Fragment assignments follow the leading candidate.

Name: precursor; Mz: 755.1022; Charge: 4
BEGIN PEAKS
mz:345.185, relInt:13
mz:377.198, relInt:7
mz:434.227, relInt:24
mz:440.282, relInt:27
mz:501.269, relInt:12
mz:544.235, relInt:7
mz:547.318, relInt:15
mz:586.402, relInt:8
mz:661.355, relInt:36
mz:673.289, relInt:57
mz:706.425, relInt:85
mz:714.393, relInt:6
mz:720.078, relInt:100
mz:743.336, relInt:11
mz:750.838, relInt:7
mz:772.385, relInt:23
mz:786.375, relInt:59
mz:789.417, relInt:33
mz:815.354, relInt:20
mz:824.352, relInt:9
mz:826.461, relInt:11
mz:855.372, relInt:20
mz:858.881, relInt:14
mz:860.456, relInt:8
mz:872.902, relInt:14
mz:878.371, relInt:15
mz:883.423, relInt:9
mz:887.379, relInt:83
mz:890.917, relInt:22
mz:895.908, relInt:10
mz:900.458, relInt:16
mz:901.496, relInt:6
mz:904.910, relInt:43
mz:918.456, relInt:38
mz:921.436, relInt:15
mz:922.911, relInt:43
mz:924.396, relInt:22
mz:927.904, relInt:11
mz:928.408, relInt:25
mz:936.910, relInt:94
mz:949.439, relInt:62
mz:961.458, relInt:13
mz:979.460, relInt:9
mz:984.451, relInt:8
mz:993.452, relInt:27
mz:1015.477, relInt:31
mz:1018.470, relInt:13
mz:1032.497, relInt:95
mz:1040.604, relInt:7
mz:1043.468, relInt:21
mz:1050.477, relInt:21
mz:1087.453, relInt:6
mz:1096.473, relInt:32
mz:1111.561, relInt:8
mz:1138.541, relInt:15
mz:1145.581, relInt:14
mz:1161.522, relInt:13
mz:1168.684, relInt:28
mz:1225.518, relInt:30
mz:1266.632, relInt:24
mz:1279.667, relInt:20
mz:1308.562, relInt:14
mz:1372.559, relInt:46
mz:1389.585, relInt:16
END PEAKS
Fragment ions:
434.227 y4
547.318 y5 +L
661.355 y6 +N
789.417 y7 +Q
918.456 y8 +E
1032.497 y9 +N
1145.581 y10 +I
961.458 y17^2
673.289 b6
786.375 b7 +L
949.439 b8 +Y
1096.473 b9 +M(ox)
1225.518 b10 +E
1372.559 b11 +M(ox)
750.838 b12^2 +K
815.354 b13^2 +E
887.379 b15^2 +SG
936.910 b16^2 +V
993.452 b17^2 +I
1050.477 b18^2 +N
824.352 b21^3 +EQN
772.385 y7-NH3
900.458 y8-H2O
1015.477 y9-NH3
1161.522 b10-CH4SO
1308.562 b11-CH4SO
878.371 b15-H2O^2
927.904 b16-H2O^2
928.408 b16-NH3^2
984.451 b17-H2O^2
What it could be:
1. TREGNDLYM(ox)EM(ox)KESGVINEQNLAESK, 0.50
2. TREGNDLYM(ox)EM(ox)KESGVINEQNIAESK, 0.50
The sequence fits with Ile and with Leu.
Neutral mass: 3016.380 Da

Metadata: The sample was sourced from Arabidopsis thaliana. Sample conditions: material: rosette leaf, StrepTactin affinity eluate. Digest: trypsin. MS used: Q Exactive.